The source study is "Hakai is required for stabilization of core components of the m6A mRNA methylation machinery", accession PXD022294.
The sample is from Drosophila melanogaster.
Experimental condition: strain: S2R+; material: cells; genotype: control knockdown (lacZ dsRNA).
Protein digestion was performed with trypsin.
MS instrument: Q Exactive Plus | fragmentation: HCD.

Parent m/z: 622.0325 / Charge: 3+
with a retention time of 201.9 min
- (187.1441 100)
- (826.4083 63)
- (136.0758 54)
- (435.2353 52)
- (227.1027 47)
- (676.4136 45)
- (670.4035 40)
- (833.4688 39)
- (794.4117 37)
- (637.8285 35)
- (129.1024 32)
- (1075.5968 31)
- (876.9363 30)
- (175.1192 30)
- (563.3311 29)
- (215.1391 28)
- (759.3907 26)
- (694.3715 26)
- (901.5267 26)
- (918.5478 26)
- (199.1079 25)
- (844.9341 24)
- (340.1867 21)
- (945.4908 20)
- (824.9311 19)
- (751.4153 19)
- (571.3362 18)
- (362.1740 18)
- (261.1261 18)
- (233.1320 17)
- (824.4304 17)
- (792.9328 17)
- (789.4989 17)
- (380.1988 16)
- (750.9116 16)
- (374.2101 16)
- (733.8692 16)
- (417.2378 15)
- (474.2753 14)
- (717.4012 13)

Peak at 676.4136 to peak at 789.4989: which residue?
The difference is 113.0853, which corresponds to leucine or isoleucine (L/I), residue mass 113.0841.

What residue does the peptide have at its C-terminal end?
It is arginine (R).

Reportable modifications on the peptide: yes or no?
Negative.

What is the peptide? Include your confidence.
1. RPAVFVYLELLKPYR (high)

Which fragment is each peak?
Imm-Y (136.0758), y(1) (175.1192), b(7)(2+) (417.2378), y(3) (435.2353), y(4) (563.3311), b(5) (571.3362), b(6) (670.4035), y(5) (676.4136), y(6) (789.4989), b(7) (833.4688), y(7) (918.5478), b(9) (1075.5968)

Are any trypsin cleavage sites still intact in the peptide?
None.

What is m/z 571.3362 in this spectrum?
The peak at m/z 571.3362 comes from b(5), that is, the first 5 residues (RPAVF), charge 1+.

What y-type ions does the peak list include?
y1, y3, y4, y5, y6 and y7.